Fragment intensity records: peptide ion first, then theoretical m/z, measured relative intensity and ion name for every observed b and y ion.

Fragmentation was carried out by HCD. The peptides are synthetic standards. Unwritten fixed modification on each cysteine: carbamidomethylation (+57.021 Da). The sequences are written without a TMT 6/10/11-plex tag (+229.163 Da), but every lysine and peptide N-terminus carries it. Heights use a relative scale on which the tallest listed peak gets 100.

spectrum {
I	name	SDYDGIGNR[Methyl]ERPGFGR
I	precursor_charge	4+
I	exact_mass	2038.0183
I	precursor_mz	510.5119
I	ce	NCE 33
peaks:
175.1190, 2 [y1]
267.1452, 3 [y5^2]
345.1957, 4 [y6^2]
409.7170, 2 [y7^2]
432.2292, 15 [b2]
436.2303, 1 [y4]
443.9093, 100 [y12^3]
502.9214, 15 [b11^3]
533.2831, 10 [y5]
536.6061, 12 [y14^3]
595.2925, 5 [b3]
622.3095, 2 [b15^3]
675.8280, 1 [b10^2]
710.3195, 16 [b4]
767.3409, 8 [b5]
}

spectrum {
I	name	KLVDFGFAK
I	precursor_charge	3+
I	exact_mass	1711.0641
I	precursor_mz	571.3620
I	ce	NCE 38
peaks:
294.2177, 13 [b1^2]
350.7597, 22 [b2^2]
376.2757, 31 [y1]
400.2939, 16 [b3^2]
447.3128, 19 [y2]
457.8074, 100 [b4^2]
531.3416, 11 [b5^2]
559.8524, 21 [b6^2]
587.4281, 4 [b1]
594.3813, 8 [y3]
633.3865, 9 [b7^2]
651.4027, 19 [y4]
668.9051, 6 [b8^2]
700.5121, 2 [b2]
798.4711, 26 [y5]
913.4981, 11 [y6]
914.6075, 6 [b4]
1012.5665, 4 [y7]
1118.6974, 3 [b6]
1125.6505, 3 [y8]
1336.8030, 1 [b8]
}

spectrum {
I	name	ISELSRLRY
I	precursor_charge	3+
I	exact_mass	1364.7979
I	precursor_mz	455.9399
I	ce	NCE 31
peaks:
182.0812, 6 [y1]
304.1874, 2 [y4^2]
338.1823, 3 [y2]
343.2543, 15 [b1]
347.7034, 2 [y5^2]
404.2454, 41 [y6^2]
430.2863, 27 [b2]
451.2664, 20 [y3]
458.2767, 14 [b6^2]
512.2827, 11 [y8^2]
514.8187, 7 [b7^2]
559.3289, 100 [b3]
672.4130, 13 [b4]
759.4450, 3 [b5]
}

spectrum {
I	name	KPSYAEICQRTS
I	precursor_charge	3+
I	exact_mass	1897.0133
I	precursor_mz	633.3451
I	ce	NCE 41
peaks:
106.0499, 4 [y1]
207.0975, 6 [y2]
294.2177, 33 [b1^2]
342.7441, 3 [b2^2]
363.1987, 6 [y3]
386.2601, 19 [b3^2]
467.7917, 28 [b4^2]
491.2572, 11 [y4]
503.3103, 37 [b5^2]
567.8316, 100 [b6^2]
587.4281, 27 [b1]
624.3737, 15 [b7^2]
651.2879, 16 [y5]
704.3890, 4 [b8^2]
764.3719, 20 [y6]
768.4183, 4 [b9^2]
771.5129, 2 [b3]
893.4146, 12 [y7]
934.5762, 3 [b4]
964.4517, 12 [y8]
1005.6133, 2 [b5]
1127.5150, 7 [y9]
1134.6559, 8 [b6]
1214.5470, 7 [y10]
1311.5997, 38 [y11]
}

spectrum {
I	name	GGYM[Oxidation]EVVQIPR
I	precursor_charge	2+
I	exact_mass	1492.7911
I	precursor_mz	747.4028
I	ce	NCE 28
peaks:
175.1190, 45 [y1]
272.1717, 100 [y2]
287.1917, 66 [b1]
344.2131, 11 [b2]
385.2558, 30 [y3]
507.2765, 35 [b3]
513.3143, 24 [y4]
612.3828, 16 [y5]
654.3119, 14 [b4]
711.4512, 72 [y6]
783.3544, 59 [b5]
840.4938, 16 [y7]
882.4229, 40 [b6]
981.4913, 22 [b7]
1109.5498, 43 [b8]
1207.6140, 15 [y10]
1222.6339, 38 [b9]
}